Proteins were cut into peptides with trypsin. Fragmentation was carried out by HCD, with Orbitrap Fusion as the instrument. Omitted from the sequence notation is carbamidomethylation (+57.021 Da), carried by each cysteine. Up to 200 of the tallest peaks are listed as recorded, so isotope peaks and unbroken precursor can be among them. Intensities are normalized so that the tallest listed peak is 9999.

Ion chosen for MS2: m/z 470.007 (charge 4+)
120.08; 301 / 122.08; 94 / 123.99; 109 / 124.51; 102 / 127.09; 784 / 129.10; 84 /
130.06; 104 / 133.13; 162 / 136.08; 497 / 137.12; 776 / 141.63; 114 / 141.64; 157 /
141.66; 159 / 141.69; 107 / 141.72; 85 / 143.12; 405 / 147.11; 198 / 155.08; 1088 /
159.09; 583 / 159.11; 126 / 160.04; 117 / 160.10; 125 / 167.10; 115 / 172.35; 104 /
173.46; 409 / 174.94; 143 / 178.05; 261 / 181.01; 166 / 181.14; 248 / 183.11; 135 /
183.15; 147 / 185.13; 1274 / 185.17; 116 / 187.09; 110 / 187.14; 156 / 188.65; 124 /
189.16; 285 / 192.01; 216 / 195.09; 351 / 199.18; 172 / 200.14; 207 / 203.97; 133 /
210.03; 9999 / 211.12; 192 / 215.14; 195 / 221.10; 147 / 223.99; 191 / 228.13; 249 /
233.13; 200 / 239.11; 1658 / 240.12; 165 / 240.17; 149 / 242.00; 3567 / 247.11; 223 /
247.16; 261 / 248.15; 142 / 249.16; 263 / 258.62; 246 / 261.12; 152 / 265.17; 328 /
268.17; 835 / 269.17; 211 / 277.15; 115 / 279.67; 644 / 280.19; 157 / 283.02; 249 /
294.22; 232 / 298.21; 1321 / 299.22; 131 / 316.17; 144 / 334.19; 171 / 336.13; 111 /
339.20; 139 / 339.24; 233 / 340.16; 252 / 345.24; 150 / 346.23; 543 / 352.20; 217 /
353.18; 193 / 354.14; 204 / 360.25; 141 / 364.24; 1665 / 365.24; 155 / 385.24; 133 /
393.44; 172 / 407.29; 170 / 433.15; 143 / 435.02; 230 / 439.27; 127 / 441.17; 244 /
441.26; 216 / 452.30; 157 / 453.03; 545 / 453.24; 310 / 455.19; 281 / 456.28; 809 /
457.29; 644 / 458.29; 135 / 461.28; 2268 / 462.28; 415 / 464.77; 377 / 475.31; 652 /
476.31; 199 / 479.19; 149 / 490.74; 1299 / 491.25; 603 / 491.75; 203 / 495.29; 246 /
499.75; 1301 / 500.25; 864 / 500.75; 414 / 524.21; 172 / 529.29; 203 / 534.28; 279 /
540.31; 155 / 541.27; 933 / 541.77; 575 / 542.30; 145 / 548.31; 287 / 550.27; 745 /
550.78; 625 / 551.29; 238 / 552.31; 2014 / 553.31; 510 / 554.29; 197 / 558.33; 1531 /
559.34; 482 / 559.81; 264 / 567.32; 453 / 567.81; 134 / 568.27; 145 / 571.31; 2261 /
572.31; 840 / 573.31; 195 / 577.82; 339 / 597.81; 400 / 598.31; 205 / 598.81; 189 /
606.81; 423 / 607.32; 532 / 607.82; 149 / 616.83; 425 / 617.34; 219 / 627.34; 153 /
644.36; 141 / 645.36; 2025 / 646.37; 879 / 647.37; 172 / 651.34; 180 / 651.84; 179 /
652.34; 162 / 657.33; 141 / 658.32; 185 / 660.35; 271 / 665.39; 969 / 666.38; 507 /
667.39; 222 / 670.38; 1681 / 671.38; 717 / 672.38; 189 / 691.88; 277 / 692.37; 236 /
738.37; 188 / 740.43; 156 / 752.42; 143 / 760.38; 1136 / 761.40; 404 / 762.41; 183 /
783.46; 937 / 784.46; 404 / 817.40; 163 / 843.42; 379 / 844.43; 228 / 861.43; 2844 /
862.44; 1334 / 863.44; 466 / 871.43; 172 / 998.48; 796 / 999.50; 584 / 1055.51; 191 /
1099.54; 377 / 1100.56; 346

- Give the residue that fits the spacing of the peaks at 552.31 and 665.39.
  Peak-to-peak difference 113.08; matches leucine or isoleucine (L/I), residue mass 113.08.

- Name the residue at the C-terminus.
  R = arginine.

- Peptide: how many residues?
  It contains 16 residues.

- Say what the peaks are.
  y1 +R[Label:13C(6)15N(4)] at 185.13, y2 +I at 298.21, y3 +Y at 461.28, y4 +P at 558.33, y4++ at 279.67, y5 +S at 645.36, y6 +D at 760.38, y7 +T at 861.43, y8++ +H at 499.75, y9 +T at 1099.54, y9++ at 550.27, y10++ +I at 606.81, b2 +K[Label:13C(6)15N(2)]Q at 265.17, b3 +V at 364.24, b4 +M at 495.29, b4++ at 248.15, b5 +G at 552.31, b6 +L at 665.39, b11++ at 616.83, b12++ +S at 660.35, y7-H2O at 843.42, y8-H2O++ at 490.74, y9-H2O++ at 541.27, y10-H2O++ at 597.81, y10-NH3++ at 598.31, b2-H2O at 247.16, b12-H2O++ at 651.34, int IT-CO at 187.14, int QV-CO at 200.14, int TH-CO at 211.12, int IT at 215.14, int TH-H2O at 221.10, int QV at 228.13, int PY-CO at 233.13, int TH at 239.11, int YI-CO at 249.16, int PY at 261.12, int YI at 277.15, int ITH-H2O at 334.19, int THT at 340.16, int ITH at 352.20, int HTD at 354.14, int GLIT at 385.24, int THTD at 455.19, immonium Y at 136.08, int TH M+1 at 240.12, y2 M+1 at 299.22, y3 M+1 at 462.28, y8++ M+1 at 500.25, y8++ M+2 at 500.75, y9-H2O++ M+1 at 541.77, y9++ M+1 at 550.78, b5 M+1 at 553.31, y10++ M+1 at 607.32, b12-H2O++ M+1 at 651.84, b12-H2O++ M+2 at 652.34, y7 M+1 at 862.44, y7 M+2 at 863.44

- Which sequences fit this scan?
  - K[Label:13C(6)15N(2)]QVMGLITHTDSPYIR[Label:13C(6)15N(4)] (near certain)

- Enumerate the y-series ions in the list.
  y1, y2, y3, y4, y5, y6, y7, y8, y9 and y10.

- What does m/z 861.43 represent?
  The ion observed at m/z 861.43 is y7. It represents the last 7 residues (TDSPYIR), charge 1+.